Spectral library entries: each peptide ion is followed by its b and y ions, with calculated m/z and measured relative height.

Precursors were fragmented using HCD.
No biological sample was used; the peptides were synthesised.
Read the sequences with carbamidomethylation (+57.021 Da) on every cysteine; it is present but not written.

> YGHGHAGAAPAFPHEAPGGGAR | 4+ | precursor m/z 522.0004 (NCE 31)
```text
{175.1190, 1959} (y1)
{257.6403, 1841} (y6^2)
{312.1379, 1178} (b6^2)
{340.6486, 2834} (b7^2)
{376.1672, 6000} (b8^2)
{411.6857, 4101} (b9^2)
{417.2205, 695} (y5)
{421.8792, 3098} (y13^3)
{426.2096, 2807} (y9^2)
{457.8829, 1091} (b14^3)
{460.2121, 1183} (b10^2)
{474.7359, 6420} (y10^2)
{495.7307, 1214} (b11^2)
{500.8971, 1858} (b15^3)
{514.2732, 6708} (y6)
{524.5761, 1051} (b16^3)
{548.2701, 1476} (y11^2)
{552.2314, 1054} (b5)
{569.2649, 1534} (b12^2)
{585.3104, 3518} (y7)
{622.3032, 1093} (y20^3)
{632.3151, 9999} (y13^2)
{641.3104, 3261} (y21^3)
{667.8336, 1429} (y14^2)
{714.3529, 3745} (y8)
{751.3270, 1501} (b8)
{822.3641, 2225} (b9)
{851.4119, 998} (y9)
```

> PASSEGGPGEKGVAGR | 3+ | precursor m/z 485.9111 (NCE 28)
```text
{169.0972, 1957} (b2)
{175.1190, 93} (y1)
{232.1404, 66} (y2)
{256.1292, 482} (b3)
{294.1848, 249} (y6^2)
{303.1775, 271} (y3)
{343.1612, 115} (b4)
{358.7061, 49} (y7^2)
{387.2169, 34} (y8^2)
{402.2459, 154} (y4)
{435.7432, 514} (y9^2)
{459.2674, 1042} (y5)
{464.2540, 298} (y10^2)
{472.2038, 160} (b5)
{492.7647, 1678} (y11^2)
{527.7437, 88} (b12^2)
{557.2860, 857} (y12^2)
{577.2778, 49} (b13^2)
{586.2467, 86} (b7)
{587.3624, 370} (y6)
{600.8020, 1564} (y13^2)
{644.3180, 9999} (y14^2)
{679.8366, 6323} (y15^2)
{716.4050, 57} (y7)
{740.3210, 61} (b9)
{773.4265, 128} (y8)
{869.3635, 158} (b10)
{927.5007, 60} (y10)
{984.5221, 124} (y11)
```

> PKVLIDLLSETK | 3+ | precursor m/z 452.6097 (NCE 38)
```text
{147.1128, 3816} (y1)
{226.1550, 3003} (b2)
{248.1605, 9379} (y2)
{325.2234, 2264} (b3)
{333.7129, 881} (b6^2)
{377.2031, 1136} (y3)
{438.3075, 2502} (b4)
{464.2351, 9999} (y4)
{490.3130, 358} (b9^2)
{551.3915, 1048} (b5)
{577.3192, 5161} (y5)
{666.4185, 3730} (b6)
{690.4033, 1341} (y6)
{779.5026, 1465} (b7)
{805.4302, 1318} (y7)
```

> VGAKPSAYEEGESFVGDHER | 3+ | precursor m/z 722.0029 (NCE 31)
```text
{157.0972, 1520} (b2)
{175.1190, 2041} (y1)
{228.1343, 1279} (b3)
{304.1616, 748} (y2)
{307.1381, 998} (y5^2)
{356.2292, 807} (b4)
{356.6723, 1904} (y6^2)
{430.2065, 433} (y7^2)
{441.2205, 3774} (y3)
{452.2322, 939} (b9^2)
{473.7225, 1471} (y8^2)
{516.7535, 816} (b10^2)
{538.2438, 877} (y9^2)
{545.2642, 968} (b11^2)
{556.2474, 875} (y4)
{566.7545, 862} (y10^2)
{609.7855, 964} (b12^2)
{613.2689, 9999} (y5)
{631.2758, 607} (y11^2)
{695.7971, 477} (y12^2)
{712.3373, 6376} (y6)
{774.4145, 2700} (b8)
{812.8474, 406} (y14^2)
{859.4057, 3249} (y7)
{903.4570, 2519} (b9)
{904.8897, 3620} (y16^2)
{946.4377, 5092} (y8)
{968.9372, 415} (y17^2)
{1032.4996, 1877} (b10)
{1032.9666, 710} (y19^2)
{1075.4803, 914} (y9)
{1089.5211, 1262} (b11)
{1132.5018, 2761} (y10)
{1218.5637, 908} (b12)
{1261.5443, 1525} (y11)
{1305.5957, 714} (b13)
```

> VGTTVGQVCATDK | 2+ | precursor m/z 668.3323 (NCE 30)
```text
{147.1128, 1889} (y1)
{157.0972, 1086} (b2)
{258.1448, 1173} (b3)
{359.1925, 1290} (b4)
{363.1874, 825} (y3)
{594.2552, 1609} (y5)
{693.3236, 1545} (y6)
{821.3822, 1435} (y7)
{878.4036, 9999} (y8)
{977.4720, 2749} (y9)
{1078.5198, 1195} (y10)
```